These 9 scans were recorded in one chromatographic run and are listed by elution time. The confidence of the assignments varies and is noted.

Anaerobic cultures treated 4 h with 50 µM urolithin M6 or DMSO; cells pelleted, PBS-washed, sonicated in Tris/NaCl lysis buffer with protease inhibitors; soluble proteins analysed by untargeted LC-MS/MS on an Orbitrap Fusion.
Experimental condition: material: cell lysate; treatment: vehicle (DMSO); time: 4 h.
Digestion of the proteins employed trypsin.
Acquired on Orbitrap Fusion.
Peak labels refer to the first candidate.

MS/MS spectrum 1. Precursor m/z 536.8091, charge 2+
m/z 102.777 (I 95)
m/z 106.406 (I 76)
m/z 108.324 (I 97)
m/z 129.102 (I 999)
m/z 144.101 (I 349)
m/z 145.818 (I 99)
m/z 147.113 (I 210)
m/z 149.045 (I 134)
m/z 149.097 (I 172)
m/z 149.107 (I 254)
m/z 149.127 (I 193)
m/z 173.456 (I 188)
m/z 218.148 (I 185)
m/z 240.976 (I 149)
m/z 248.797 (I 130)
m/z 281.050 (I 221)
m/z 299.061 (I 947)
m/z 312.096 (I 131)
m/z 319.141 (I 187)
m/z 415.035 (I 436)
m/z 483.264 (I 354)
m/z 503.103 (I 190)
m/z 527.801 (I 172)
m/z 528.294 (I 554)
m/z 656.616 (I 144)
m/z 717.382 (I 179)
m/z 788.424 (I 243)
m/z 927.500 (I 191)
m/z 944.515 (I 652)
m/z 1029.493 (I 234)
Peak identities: y1-H2O (129.10) | y10 (944.52) | precursor-NH3^2 (528.29) | y8 (788.42) | y1 (147.11) | y2 (218.15) | y7 (717.38) | precursor-H2O^2 (527.80)
Sequence: KGVAVNQASAK (95%)
Backbone bonds with an ion: 5 of 10
Taxon: [Clostridium] asparagiforme
Order taken from the database: G2-V3, V5-S9

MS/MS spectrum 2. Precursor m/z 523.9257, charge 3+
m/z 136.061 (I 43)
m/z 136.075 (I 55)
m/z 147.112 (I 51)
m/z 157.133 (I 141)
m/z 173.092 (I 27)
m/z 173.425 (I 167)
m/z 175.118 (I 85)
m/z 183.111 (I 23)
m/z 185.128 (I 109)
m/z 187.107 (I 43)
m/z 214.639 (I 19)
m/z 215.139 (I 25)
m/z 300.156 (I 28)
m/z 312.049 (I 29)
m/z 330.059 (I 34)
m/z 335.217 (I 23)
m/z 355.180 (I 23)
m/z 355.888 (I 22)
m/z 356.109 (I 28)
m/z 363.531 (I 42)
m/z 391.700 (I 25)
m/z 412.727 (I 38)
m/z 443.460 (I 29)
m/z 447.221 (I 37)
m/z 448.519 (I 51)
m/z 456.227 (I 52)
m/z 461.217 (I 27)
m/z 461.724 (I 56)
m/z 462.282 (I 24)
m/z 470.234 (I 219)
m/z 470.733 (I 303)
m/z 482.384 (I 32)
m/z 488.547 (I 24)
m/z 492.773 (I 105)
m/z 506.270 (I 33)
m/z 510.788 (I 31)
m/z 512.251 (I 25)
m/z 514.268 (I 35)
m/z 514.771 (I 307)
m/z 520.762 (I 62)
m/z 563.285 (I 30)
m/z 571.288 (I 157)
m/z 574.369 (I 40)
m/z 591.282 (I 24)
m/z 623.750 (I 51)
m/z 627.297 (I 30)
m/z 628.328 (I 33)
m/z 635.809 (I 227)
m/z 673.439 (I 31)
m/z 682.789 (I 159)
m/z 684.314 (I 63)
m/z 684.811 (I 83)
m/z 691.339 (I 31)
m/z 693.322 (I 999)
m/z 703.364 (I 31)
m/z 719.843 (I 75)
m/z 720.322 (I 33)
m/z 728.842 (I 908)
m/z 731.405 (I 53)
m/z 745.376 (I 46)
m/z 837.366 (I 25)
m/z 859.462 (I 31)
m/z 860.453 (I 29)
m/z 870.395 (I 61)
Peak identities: y11^2 (693.32) | y12^2 (728.84) | y10^2 (635.81) | y9^2 (571.29) | a2 (157.13) | b2 (185.13) | y1 (175.12) | y11-NH3^2 (684.81) | y12-H2O^2 (719.84) | y11-H2O^2 (684.31) | y8^2 (520.76) | y6^2 (412.73) | y12-NH3^2 (720.32) | y10-NH3^2 (627.30) | b3 (300.16) | y8-NH3^2 (512.25)
Sequence: IADETSELREHNR (98%)
Backbone bonds with an ion: 7 of 12
Taxon: [Clostridium] asparagiforme
Order taken from the database: S6-E7, L8-N12

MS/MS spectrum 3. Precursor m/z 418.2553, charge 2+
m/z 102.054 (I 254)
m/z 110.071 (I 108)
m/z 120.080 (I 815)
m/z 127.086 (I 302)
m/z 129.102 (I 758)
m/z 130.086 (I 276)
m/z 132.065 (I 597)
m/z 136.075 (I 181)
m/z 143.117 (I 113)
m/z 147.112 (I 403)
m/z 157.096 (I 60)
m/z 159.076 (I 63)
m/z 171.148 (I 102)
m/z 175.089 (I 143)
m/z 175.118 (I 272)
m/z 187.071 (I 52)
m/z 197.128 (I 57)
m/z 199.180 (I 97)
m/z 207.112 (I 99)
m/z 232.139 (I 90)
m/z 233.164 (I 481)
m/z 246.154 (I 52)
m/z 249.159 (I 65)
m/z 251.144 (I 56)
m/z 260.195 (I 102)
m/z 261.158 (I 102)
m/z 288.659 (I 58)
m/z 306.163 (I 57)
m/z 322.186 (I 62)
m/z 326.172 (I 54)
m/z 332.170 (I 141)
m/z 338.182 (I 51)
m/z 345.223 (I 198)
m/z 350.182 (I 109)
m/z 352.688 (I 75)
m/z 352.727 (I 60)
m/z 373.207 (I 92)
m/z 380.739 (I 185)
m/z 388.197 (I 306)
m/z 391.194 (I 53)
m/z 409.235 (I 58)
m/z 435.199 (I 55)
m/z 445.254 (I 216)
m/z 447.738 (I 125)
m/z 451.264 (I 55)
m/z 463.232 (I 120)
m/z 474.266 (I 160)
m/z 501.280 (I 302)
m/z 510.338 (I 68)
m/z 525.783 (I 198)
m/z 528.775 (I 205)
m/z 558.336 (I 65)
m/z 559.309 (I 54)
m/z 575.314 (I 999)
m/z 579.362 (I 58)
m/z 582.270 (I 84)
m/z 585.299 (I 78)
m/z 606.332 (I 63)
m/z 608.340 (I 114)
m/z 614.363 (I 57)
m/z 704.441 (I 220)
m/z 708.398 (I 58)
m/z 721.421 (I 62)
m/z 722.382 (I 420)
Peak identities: nothing assigned
Sequence: not identified

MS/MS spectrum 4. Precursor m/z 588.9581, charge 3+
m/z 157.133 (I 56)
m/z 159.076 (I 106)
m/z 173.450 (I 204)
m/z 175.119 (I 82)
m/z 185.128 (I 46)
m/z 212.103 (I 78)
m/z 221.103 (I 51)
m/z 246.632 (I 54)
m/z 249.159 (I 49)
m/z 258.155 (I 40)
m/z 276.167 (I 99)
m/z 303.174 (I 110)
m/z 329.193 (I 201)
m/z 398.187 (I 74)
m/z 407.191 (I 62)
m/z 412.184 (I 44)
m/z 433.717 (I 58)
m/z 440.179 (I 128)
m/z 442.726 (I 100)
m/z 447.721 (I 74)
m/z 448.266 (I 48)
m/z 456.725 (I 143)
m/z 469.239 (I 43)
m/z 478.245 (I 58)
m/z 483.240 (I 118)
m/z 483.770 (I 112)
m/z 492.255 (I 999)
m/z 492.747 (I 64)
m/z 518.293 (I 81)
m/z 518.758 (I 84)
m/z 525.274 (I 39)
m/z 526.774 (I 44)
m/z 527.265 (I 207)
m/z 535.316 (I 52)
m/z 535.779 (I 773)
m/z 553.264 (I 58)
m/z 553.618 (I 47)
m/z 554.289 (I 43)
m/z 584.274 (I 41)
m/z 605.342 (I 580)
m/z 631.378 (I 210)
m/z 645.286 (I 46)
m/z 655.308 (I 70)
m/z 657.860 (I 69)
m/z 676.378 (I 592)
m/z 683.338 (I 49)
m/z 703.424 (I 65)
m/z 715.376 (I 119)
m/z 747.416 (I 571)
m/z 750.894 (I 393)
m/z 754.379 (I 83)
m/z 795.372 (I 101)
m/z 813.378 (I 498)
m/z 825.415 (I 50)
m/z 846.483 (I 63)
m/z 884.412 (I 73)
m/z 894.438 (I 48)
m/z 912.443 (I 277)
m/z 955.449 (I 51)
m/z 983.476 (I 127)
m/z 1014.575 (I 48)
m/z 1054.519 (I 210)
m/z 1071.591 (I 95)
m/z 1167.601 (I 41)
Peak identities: nothing assigned
Sequence: no confident match

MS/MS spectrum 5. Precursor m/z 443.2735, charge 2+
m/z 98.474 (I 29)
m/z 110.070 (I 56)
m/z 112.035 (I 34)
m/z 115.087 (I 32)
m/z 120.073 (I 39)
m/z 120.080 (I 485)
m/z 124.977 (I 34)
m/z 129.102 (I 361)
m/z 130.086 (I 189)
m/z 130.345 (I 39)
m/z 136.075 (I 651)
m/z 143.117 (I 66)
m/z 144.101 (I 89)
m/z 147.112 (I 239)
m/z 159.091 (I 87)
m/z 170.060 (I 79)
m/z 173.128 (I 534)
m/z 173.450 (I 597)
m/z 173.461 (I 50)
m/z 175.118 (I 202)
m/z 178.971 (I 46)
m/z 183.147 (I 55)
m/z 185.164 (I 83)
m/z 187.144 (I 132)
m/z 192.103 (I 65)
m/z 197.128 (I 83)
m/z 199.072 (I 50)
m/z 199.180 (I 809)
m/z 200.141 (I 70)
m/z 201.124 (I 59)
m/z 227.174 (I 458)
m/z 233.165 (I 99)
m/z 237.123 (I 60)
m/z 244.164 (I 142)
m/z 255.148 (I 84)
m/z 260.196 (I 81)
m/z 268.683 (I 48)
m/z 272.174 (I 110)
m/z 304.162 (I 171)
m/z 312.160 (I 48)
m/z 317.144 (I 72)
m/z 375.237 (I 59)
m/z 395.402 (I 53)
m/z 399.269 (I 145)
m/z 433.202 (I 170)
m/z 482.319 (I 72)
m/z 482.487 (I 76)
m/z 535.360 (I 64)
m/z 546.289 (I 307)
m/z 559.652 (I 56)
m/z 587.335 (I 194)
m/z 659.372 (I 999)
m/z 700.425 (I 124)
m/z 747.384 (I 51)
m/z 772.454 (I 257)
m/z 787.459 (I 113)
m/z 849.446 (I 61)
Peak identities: y5 (659.37) | a2 (199.18) | b2 (227.17) | y4 (546.29) | y6 (772.45) | y1 (175.12) | y2 (304.16) | y3 (433.20)
Sequence: ILLLEER (95%)
Backbone bonds with an ion: 6 of 6
Taxon: [Clostridium] asparagiforme
Order taken from the database: none

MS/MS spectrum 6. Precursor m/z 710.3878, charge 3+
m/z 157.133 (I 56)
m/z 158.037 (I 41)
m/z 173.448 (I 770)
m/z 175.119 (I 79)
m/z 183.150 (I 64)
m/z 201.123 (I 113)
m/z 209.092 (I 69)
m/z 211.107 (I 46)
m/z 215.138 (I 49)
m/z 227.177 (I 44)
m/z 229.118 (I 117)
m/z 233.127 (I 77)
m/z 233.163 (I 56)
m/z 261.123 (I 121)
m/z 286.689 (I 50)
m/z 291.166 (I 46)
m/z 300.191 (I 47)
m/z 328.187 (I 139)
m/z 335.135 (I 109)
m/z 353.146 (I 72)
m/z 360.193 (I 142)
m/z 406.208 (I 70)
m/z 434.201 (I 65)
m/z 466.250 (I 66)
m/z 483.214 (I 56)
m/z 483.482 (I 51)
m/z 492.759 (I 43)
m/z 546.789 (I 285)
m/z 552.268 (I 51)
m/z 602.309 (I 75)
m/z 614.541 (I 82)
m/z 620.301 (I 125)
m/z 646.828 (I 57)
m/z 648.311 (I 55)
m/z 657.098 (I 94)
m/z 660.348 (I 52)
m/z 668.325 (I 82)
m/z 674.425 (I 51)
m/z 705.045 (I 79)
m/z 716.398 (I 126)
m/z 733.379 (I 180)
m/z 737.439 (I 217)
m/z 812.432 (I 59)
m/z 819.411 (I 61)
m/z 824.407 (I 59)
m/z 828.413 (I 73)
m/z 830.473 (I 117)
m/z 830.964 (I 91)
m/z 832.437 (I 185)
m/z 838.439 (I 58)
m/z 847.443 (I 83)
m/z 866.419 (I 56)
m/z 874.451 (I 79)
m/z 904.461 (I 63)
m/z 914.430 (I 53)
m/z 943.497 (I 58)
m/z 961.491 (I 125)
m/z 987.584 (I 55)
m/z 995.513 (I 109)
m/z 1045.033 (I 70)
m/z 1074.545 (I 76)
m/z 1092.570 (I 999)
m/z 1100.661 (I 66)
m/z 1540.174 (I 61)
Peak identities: y14^2 (737.44) | y16^2 (830.47) | b4-H2O (353.15) | b2-H2O (209.09) | y11 (1100.66) | b9 (866.42) | y10 (987.58) | y7 (674.43) | y3 (291.17)
Sequence: EPGSVGEPLYLDVVAALKGSK (90%)
Backbone bonds with an ion: 7 of 20
Taxon: Enterocloster hominis
Order taken from the database: E1-V5, G6-E7, P8-L9, D12-V14, A15-K18, G19-K21

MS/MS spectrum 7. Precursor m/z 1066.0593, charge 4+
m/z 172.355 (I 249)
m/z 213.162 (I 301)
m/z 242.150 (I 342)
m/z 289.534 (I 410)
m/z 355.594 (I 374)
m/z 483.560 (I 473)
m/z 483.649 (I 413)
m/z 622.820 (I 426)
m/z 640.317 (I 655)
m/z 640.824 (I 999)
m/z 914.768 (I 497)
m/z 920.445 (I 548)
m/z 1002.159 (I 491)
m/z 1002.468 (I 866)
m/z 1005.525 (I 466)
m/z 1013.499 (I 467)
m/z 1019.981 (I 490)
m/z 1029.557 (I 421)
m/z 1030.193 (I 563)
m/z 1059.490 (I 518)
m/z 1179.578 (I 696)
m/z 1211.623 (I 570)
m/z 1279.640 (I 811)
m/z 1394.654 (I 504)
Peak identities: nothing assigned
Sequence: no reliable match

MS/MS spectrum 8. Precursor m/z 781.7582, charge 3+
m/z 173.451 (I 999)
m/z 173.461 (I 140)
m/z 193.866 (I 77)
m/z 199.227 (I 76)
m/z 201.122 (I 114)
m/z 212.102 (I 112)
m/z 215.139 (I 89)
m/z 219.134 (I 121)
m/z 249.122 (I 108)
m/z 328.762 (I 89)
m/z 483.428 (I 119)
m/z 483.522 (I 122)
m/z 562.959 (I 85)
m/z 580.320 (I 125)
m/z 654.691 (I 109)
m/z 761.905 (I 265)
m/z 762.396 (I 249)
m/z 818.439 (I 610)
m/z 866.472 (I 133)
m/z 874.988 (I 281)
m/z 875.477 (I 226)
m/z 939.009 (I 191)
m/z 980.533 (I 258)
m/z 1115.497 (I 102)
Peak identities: b14^2 (818.44) | b15^2 (874.99) | b13^2 (761.91) | b17-H2O^2 (980.53) | b16^2 (939.01) | b15-NH3^2 (866.47) | y2 (219.13) | y2-H2O (201.12) | int TF (249.12) | b2 (215.14)
Sequence: LTPHLEKPSEVYQLIQTFLS (90%)
Backbone bonds with an ion: 6 of 19
Taxon: Enterocloster citroniae
Order taken from the database: L1-T2, P3-Q13, T17-F18, L19-S20

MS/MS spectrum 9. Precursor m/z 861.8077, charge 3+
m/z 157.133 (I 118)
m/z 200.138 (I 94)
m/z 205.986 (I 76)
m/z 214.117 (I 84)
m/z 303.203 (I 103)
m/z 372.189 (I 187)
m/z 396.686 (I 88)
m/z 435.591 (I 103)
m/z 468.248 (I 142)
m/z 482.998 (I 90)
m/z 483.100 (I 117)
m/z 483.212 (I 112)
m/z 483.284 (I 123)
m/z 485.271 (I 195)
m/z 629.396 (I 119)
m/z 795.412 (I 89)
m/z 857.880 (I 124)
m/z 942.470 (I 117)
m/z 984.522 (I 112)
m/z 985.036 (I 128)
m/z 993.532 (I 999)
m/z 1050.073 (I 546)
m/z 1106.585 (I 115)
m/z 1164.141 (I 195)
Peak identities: y18^2 (993.53) | y19^2 (1050.07) | b5 (485.27) | b4 (372.19) | b5-NH3 (468.25) | y6 (629.40) | y18-H2O^2 (984.52) | y3 (303.20) | int VN (214.12)
Sequence: TGVNILPQTIATLC[+58.0055]KEVDNIVGVK (60%)